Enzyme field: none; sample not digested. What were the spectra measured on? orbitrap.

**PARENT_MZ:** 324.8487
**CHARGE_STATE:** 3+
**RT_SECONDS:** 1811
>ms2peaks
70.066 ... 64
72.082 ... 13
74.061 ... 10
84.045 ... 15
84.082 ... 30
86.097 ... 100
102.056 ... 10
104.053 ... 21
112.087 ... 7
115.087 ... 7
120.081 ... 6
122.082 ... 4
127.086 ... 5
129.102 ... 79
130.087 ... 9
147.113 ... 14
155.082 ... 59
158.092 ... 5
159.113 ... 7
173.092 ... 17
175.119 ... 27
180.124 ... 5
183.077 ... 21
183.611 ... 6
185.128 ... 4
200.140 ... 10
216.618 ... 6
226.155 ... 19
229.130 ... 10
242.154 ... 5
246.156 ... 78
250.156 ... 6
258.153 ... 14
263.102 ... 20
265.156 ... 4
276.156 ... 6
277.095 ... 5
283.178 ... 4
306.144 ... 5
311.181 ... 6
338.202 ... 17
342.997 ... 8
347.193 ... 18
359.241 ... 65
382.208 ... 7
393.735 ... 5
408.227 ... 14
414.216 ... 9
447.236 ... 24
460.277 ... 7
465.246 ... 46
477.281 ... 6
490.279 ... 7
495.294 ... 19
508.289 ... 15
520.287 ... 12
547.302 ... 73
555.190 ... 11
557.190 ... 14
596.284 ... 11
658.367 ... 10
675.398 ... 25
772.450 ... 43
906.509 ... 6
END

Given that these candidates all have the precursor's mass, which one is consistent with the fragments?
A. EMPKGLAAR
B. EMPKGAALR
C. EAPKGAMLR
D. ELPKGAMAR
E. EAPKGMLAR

Choice E (EAPKGMLAR).

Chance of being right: 99%
Fragment ions: 70.066 (immonium P), 84.045 (immonium E-H2O), 84.082 (immonium K-NH3), 86.097 (immonium L/I), 102.056 (a1), 104.053 (immonium M), 112.087 (immonium R-NH3), 158.092 (y1-NH3), 173.092 (a2), 175.119 (y1), 180.124 (y3++), 183.077 (b2-H2O), 185.128 (internal LA), 226.155 (internal PK), 229.130 (y2-NH3), 246.156 (y2), 258.153 (y7+++), 283.178 (internal PKG), 338.202 (y6++), 359.241 (y3), 408.227 (b4-H2O), 414.216 (internal PKGM), 465.246 (b5-H2O), 490.279 (y4), 547.302 (y5), 596.284 (b6-H2O), 658.367 (y6-NH3), 675.398 (y6), 772.450 (y7)